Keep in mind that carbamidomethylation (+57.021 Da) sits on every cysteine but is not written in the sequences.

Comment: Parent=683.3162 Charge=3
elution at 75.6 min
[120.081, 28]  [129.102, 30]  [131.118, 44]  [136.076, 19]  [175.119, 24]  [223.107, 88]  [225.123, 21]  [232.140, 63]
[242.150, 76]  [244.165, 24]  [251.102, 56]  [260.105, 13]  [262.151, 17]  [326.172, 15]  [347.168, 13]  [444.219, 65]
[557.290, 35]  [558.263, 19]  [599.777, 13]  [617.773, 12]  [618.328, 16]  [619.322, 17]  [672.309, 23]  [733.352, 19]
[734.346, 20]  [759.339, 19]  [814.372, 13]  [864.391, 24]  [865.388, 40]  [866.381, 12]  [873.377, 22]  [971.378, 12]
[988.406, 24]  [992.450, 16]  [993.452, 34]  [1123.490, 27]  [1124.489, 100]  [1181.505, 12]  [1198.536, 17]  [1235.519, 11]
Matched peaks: y1 +R 175.119, y2 +G 232.140, y3 +N[Deamidated] 347.168, y4 +P 444.219, y5 +N 558.263, y6 +N 672.309, y7 +S 759.339, y8 +N 873.377, y9 +D 988.406, y11 +PL 1198.536, y11 2+ 599.777, y16 2+ 814.372, b2 +SY 251.102, y9-NH3 971.378, y11-NH3 1181.505, a2 223.107, int PLD 326.172, imm Y 136.076
Putative IDs:
1. SYLGPGSTSPLDNSNNPN[Deamidated]GR - secure
Modified residues: deamidation on N18 | Chemical formula: C84H130N26O34 | Calculated monoisotopic mass: 2046.9243 Da | Backbone bonds with an ion: 12 of 19 | Organism: Mus musculus | Precursor neutral mass: 2046.927 Da

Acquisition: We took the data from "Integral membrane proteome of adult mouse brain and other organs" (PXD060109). Species: Mus musculus. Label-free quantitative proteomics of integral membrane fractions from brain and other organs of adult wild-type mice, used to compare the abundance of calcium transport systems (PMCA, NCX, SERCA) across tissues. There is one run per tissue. Conditions of this sample: genotype: wild type; material: forebrain; extract: integral membrane fraction (carbonate-extracted); time: adult. The digest was prepared with trypsin.